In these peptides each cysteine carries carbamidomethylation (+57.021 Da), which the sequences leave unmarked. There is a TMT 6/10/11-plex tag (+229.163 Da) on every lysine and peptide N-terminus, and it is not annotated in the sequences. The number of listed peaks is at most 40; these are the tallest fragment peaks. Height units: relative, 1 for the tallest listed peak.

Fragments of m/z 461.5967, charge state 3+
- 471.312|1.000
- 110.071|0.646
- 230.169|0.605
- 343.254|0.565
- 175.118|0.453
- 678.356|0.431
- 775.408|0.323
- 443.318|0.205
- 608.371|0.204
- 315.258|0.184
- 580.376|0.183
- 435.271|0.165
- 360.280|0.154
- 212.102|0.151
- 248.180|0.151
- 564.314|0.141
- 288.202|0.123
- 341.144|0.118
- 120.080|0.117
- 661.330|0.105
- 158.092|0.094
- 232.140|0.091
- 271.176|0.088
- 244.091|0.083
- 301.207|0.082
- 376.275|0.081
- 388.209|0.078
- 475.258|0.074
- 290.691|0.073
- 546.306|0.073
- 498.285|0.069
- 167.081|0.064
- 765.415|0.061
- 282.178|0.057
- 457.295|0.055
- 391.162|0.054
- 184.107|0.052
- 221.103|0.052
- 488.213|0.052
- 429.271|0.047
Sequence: LQHPNEFIR
Match probability: 0.99
Mods: only the fixed ones | Formula: C60[13C]4H100N17[15N]O16 | Precursor mass error: +1.0 ppm | Explained intensity: 85% | Bond coverage: 8 of 8 | Observed mass: 1381.768 Da | Peptide ends: one end was not made by the enzyme | Order not fixed by the main ion series: none
What each peak is: 110.071 (immonium H) | 120.080 (immonium F) | 158.092 (y(1)-NH3) | 175.118 (y(1)) | 184.107 (int PN-CO) | 212.102 (int PN) | 230.169 (cleaved tag) | 244.091 (int NE) | 271.176 (y(2)-NH3) | 288.202 (y(2)) | 315.258 (a(1)) | 341.144 (int PNE) | 343.254 (b(1)) | 388.209 (y(6)²⁺) | 391.162 (int NEF) | 435.271 (y(3)) | 443.318 (a(2)) | 471.312 (b(2)) | 488.213 (int PNEF) | 546.306 (y(4)-H2O) | 564.314 (y(4)) | 580.376 (a(3)) | 608.371 (b(3)) | 661.330 (y(5)-NH3) | 678.356 (y(5)) | 775.408 (y(6))

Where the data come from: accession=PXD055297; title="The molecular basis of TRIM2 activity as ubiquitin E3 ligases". The study covers Homo sapiens and Mus musculus. Sample details: method: TMT isobaric labelling, high pH reversed-phase fractionation, nanoLC-MS/MS DDA; fraction: fraction 11. Peptides were produced with trypsin as the protease. Frag. method: HCD.